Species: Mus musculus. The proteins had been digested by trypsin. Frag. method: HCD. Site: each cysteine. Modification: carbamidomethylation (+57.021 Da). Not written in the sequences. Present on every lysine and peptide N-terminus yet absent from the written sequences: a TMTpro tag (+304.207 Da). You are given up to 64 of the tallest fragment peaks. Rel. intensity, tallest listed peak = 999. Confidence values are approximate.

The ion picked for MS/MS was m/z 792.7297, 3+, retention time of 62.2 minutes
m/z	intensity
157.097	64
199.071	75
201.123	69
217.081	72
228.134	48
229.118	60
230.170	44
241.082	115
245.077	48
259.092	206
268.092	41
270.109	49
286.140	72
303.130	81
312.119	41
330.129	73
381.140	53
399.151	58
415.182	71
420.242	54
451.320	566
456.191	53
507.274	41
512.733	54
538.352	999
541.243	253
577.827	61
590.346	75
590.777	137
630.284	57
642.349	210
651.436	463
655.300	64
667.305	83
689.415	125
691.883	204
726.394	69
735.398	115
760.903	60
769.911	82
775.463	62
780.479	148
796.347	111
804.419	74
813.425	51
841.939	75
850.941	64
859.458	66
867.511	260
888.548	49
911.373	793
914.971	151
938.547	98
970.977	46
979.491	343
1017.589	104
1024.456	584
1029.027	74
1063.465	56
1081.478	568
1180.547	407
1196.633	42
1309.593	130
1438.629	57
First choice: DSCEDIGVEEASELSK
Confidence in the match: very high
Other possibilities: nothing close
Calculated mass: 2375.1659 Da
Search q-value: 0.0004
Protein match: Adenylate cyclase type 9 (Adcy9, P51830)
Position in protein: 1331-1346
Residues the ladder does not order: none
Assignments: {"451.320": "y1", "538.352": "y2", "651.436": "y3", "780.479": "y4", "867.511": "y5", "938.547": "y6", "1196.633": "y8", "420.242": "b1", "507.274": "b2", "667.305": "b3", "796.347": "b4", "911.373": "b5", "1024.456": "b6", "1081.478": "b7", "1180.547": "b8", "1309.593": "b9", "1438.629": "b10", "1063.465": "b7-H2O", "157.097": "int GV", "199.071": "int SE-H2O", "201.123": "int LS", "217.081": "int SE", "229.118": "int DI", "241.082": "int EE-H2O", "245.077": "int ED", "259.092": "int EE", "286.140": "int DIG", "312.119": "int EEA-H2O", "330.129": "int EEA", "415.182": "int EDIG"}